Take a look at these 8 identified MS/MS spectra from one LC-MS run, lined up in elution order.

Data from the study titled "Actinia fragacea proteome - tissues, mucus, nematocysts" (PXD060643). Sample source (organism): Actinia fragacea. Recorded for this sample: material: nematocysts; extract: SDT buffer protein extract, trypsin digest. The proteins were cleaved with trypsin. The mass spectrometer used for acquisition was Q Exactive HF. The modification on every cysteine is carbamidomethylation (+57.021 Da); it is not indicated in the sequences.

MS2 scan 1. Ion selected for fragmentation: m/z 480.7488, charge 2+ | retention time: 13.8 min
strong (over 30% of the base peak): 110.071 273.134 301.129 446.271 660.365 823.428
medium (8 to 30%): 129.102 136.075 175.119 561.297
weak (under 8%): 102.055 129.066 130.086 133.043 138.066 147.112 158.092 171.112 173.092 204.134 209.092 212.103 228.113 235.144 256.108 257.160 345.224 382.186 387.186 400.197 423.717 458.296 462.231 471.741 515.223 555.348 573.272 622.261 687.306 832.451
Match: HYVDTAVR, 99%
Matched peaks:
* 110.07 = imm H
* 136.08 = imm Y
* 158.09 = y1-NH3
* 171.11 = internal AV
* 173.09 = internal TA
* 175.12 = y1
* 257.16 = y2-NH3
* 273.13 = a2
* 301.13 = b2
* 345.22 = y3
* 382.19 = b3-H2O
* 387.19 = internal VDTA
* 400.20 = b3
* 446.27 = y4
* 471.74 = p-H2O(2+)
* 515.22 = b4
* 561.30 = y5
* 660.37 = y6
* 687.31 = b6
* 823.43 = y7

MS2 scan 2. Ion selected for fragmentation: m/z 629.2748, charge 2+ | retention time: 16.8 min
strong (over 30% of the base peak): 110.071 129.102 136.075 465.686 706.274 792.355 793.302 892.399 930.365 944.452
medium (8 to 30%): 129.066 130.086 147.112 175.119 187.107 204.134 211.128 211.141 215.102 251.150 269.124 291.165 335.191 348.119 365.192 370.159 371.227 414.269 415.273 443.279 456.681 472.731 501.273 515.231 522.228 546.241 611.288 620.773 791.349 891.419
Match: DVLHSCPNCR, 99%
Matched peaks:
* 110.07 = imm H
* 175.12 = y1
* 187.11 = a2
* 215.10 = b2
* 251.15 = internal LH
* 456.68 = y7-H2O(2+)
* 465.69 = y7(2+)
* 522.23 = y8(2+)
* 546.24 = y4
* 706.27 = y5
* 791.35 = b7-H2O
* 793.30 = y6
* 930.37 = y7

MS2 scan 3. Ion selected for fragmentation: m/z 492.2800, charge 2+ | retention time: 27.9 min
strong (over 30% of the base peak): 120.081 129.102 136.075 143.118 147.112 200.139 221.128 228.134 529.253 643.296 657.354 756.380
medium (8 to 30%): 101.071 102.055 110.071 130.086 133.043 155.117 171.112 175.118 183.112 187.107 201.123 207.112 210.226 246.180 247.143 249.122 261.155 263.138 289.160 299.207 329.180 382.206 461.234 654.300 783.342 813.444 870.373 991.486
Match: GIGVPVGQEK, 99%
Matched peaks:
* 101.07 = imm Q
* 102.06 = imm E
* 129.10 = y1-H2O
* 130.09 = y1-NH3
* 143.12 = a2
* 147.11 = y1
* 171.11 = b2
* 200.14 = a3
* 228.13 = b3
* 329.18 = y6(2+)
* 382.21 = internal PVGQ
* 461.23 = y4
* 657.35 = y6
* 813.44 = y8

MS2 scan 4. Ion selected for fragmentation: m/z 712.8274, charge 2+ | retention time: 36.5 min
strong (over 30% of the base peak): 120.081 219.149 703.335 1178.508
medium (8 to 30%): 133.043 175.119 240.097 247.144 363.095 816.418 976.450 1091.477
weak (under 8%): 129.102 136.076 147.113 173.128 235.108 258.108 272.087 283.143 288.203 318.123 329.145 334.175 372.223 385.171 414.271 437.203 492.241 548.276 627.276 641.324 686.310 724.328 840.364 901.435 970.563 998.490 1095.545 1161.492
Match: VFSDCLPNSTER, 99%
Matched peaks:
* 120.08 = imm F
* 133.04 = imm C(cam)
* 175.12 = y1
* 219.15 = a2
* 235.11 = internal FS
* 247.14 = b2
* 334.18 = b3
* 363.10 = internal SDC
* 492.24 = y4
* 686.31 = y6-NH3
* 703.34 = y6
* 816.42 = y7
* 976.45 = y8
* 1091.48 = y9
* 1161.49 = y10-NH3
* 1178.51 = y10

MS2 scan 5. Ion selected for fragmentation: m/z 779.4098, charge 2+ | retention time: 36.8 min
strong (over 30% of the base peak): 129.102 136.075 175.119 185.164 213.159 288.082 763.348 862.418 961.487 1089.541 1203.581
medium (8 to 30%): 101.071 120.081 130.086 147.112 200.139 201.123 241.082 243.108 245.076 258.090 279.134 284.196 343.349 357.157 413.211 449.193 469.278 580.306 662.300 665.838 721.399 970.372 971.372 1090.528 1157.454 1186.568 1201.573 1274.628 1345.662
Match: VLAANQVVTNVNCR, 99%
Matched peaks:
* 101.07 = imm Q
* 175.12 = y1
* 185.16 = a2
* 201.12 = internal VT
* 213.16 = b2
* 243.11 = internal NQ
* 284.20 = b3
* 413.21 = internal ANQV
* 449.19 = y3
* 469.28 = b5
* 580.31 = b6-NH3
* 662.30 = y5
* 763.35 = y6
* 862.42 = y7
* 961.49 = y8
* 1089.54 = y9
* 1186.57 = y10-NH3
* 1203.58 = y10
* 1274.63 = y11
* 1345.66 = y12

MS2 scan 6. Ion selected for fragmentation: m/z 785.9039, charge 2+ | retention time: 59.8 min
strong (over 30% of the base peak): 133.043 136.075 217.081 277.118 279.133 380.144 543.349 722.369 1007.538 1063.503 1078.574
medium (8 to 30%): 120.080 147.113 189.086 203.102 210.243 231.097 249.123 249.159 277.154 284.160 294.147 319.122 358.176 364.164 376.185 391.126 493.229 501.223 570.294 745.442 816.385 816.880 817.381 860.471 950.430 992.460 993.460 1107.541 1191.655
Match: SEYIAFDTTPSVIK, 99%
Matched peaks:
* 120.08 = imm F
* 136.08 = imm Y
* 147.11 = y1
* 189.09 = a2
* 203.10 = internal TT
* 217.08 = b2
* 249.16 = internal YI-CO
* 277.15 = internal YI
* 284.16 = internal PSV
* 380.14 = b3
* 493.23 = b4
* 543.35 = y5
* 745.44 = y7
* 860.47 = y8
* 1007.54 = y9
* 1078.57 = y10
* 1191.66 = y11
Looks chimeric with: TECWGSPNGQEITYNLHGCK [z=3] - b2 231.10, y3 364.16, b3 391.13, y4 501.22, y8 992.46

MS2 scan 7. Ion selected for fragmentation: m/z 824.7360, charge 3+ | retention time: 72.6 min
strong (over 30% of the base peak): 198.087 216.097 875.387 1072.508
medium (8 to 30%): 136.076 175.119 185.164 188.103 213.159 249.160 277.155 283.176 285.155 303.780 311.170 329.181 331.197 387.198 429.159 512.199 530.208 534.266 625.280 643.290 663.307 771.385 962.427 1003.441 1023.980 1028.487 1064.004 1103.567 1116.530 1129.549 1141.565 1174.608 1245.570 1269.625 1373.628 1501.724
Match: NTLPSDETIKQELQPDEFPDR, 99%
Matched peaks:
* 175.12 = y1
* 188.10 = a2
* 198.09 = b2-H2O
* 216.10 = b2
* 311.17 = b3-H2O
* 329.18 = b3
* 387.20 = y3
* 429.16 = internal PSDE
* 530.21 = internal PSDET
* 534.27 = y4
* 643.29 = internal PSDETI
* 663.31 = y5
* 875.39 = y7
* 1003.44 = y8
* 1023.98 = y17(2+)
* 1064.00 = y18-NH3(2+)
* 1072.51 = y18(2+)
* 1116.53 = y9
* 1245.57 = y10
* 1373.63 = y11
* 1501.72 = y12

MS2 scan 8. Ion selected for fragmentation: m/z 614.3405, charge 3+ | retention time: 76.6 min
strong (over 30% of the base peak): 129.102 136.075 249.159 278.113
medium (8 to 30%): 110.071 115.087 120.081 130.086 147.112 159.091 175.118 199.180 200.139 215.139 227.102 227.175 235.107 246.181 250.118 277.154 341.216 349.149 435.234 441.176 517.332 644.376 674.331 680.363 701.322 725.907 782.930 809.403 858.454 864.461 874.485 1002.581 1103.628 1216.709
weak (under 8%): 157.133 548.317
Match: IYNYALTKDEISALVK, 99%
Matched peaks:
* 129.10 = y1-H2O
* 130.09 = y1-NH3
* 136.08 = imm Y
* 147.11 = y1
* 215.14 = internal LT
* 235.11 = internal YA
* 246.18 = y2
* 249.16 = a2
* 250.12 = internal YN-CO
* 277.15 = b2
* 278.11 = internal YN
* 349.15 = internal NYA
* 441.18 = internal YNY
* 517.33 = y5
* 644.38 = y12(2+)
* 725.91 = y13(2+)
* 782.93 = y14(2+)
* 864.46 = y15(2+)
* 874.49 = y8
* 1002.58 = y9
* 1103.63 = y10
* 1216.71 = y11